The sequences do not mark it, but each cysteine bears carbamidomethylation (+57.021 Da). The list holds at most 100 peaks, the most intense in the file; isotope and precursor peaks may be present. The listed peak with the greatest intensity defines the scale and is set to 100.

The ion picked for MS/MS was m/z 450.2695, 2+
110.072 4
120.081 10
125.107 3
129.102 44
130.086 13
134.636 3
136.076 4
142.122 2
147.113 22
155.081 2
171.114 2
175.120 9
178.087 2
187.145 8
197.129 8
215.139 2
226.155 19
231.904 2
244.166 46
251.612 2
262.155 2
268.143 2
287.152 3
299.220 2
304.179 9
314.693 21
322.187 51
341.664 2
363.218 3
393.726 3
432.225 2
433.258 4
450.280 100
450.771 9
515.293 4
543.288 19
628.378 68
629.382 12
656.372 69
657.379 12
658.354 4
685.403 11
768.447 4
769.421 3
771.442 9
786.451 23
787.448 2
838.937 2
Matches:
  LTDRGLPK (secure)
Elemental formula: C39H70N12O12
Calculated mass: 898.5236 Da
Share of listed intensity explained: 59%
Cleavages seen: 5 of 7
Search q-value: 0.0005
Precursor neutral mass: 898.524 Da
Explained peaks: y1-18 (129.10); y1-17 (130.09); y1 (147.11); int GL (171.11); a2 (187.15); b2-18 (197.13); b2 (215.14); y2-18 (226.16); y2 (244.17); y7^2+ (393.73); a5 (515.29); b5 (543.29); a6 (628.38); a6 13C (629.38); b6 (656.37); b6 13C (657.38); y6 (685.40); y7-17 (769.42); y7 (786.45); y7 13C (787.45)

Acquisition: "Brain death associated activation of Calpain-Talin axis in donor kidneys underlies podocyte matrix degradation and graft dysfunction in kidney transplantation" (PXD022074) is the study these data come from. Organism of origin: Homo sapiens. Recorded for this sample: run type: fraction series; material: kidney cortex biopsy, pooled; fraction: gel slice 11. Digestion: trypsin. What were the spectra measured on? Q Exactive HF.